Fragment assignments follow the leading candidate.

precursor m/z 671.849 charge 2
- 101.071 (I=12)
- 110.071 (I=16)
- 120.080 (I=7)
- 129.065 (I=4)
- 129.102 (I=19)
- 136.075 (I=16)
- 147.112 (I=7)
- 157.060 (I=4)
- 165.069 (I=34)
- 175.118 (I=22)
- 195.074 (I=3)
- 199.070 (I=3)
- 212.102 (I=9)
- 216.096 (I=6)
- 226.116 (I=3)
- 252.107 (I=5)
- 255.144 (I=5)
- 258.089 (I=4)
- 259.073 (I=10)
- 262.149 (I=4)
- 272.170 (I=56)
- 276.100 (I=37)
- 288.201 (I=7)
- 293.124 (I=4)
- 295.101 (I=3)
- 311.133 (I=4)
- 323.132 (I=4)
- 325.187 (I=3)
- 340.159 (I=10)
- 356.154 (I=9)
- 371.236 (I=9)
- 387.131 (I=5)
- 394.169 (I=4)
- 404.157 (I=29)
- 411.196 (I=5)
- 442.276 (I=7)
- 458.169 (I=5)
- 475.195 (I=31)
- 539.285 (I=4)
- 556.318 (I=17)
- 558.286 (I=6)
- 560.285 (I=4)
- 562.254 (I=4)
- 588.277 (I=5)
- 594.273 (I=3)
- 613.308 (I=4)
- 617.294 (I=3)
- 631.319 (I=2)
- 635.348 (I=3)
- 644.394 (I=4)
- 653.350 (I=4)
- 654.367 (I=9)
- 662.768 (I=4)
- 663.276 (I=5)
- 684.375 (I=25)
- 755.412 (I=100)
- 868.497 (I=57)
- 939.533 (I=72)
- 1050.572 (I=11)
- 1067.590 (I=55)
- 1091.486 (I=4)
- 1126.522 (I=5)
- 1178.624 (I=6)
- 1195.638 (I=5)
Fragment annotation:
- 175.118: y1 +R
- 272.170: y2 +P
- 371.236: y3 +V
- 442.276: y4 +A
- 556.318: y5 +N
- 684.375: y6 +Q
- 755.412: y7 +A
- 868.497: y8 +I
- 939.533: y9 +A
- 1067.590: y10 +Q
- 1195.638: y11 +Q
- 276.100: b2 +M[Oxidation]Q
- 404.157: b3 +Q
- 475.195: b4 +A
- 588.277: b5 +I
- 255.144: y2-NH3
- 1050.572: y10-NH3
- 1178.624: y11-NH3
- 212.102: b2-CH4SO
- 258.089: b2-H2O
- 259.073: b2-NH3
- 340.159: b3-CH4SO
- 387.131: b3-NH3
- 411.196: b4-CH4SO
- 458.169: b4-NH3
- 560.285: a5
- 101.071: immonium Q
Ranked matches:
- M[Oxidation]QQAIAQNAVPR (prob. 0.99)
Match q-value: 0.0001
Protein: YqcC-like domain-containing protein (VC_0887, Q9KTL5)
Protein's organism: Vibrio cholerae
Neutral mass: 1341.683 Da
Order not shown by the fragments: none

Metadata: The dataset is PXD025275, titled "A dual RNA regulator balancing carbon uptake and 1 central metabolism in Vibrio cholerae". The sample under study is from Vibrio cholerae O1 biovar El Tor str. N16961. Conditions of this sample: material: cell lysate immunoprecipitate; genotype: wild type with SPA-tagged vcdP over-expression plasmid; treatment: anti-FLAG pull-down; medium: LB; time: mid-log phase. Proteins were cut into peptides with trypsin. The instrument in this experiment was Q Exactive Plus; ions were fragmented by HCD.